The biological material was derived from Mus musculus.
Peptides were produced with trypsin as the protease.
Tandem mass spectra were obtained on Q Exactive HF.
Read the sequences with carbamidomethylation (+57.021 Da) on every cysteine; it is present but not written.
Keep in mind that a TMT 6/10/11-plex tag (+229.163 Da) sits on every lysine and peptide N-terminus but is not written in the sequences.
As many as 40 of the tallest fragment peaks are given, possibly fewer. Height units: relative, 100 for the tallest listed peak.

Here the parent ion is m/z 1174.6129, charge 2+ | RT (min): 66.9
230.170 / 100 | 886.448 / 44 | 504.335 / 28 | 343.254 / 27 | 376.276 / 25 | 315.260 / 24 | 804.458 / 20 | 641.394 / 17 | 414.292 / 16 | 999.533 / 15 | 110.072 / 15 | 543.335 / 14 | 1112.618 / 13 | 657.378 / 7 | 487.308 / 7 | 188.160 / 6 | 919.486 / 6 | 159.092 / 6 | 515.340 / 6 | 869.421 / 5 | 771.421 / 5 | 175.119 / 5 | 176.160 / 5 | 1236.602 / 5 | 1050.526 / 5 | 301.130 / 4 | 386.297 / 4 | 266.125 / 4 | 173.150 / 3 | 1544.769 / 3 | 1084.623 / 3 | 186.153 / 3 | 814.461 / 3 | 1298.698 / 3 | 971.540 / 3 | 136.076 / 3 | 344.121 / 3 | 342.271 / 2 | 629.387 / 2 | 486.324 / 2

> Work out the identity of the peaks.
y1 +K: 376.28
y2 +Q: 504.34
y3 +H: 641.39
y4 +Y: 804.46
y5 +D: 919.49
y6 +M: 1050.53
y7 +W: 1236.60
b1 +I: 343.25
b2 +A: 414.29
b3 +E: 543.34
b4 +N: 657.38
b5 +N: 771.42
b6 +D: 886.45
b7 +L: 999.53
b8 +L: 1112.62
b9 +W: 1298.70
b11 +MD: 1544.77
y2-H2O: 486.32
y2-NH3: 487.31
b6-NH3: 869.42
a1: 315.26
a2: 386.30
a3: 515.34
a4: 629.39
a7: 971.54
a8: 1084.62
internal-HQ: 266.13
internal-YH: 301.13
internal-NND: 344.12
H immonium: 110.07
Y immonium: 136.08
W immonium: 159.09
whole tag: 230.17

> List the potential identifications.
IAENNDLLWMDYHQK - 0.99

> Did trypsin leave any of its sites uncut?
None present.

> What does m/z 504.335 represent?
The ion observed at m/z 504.335 is y2. It represents the last 2 residues (QK), charge 1+.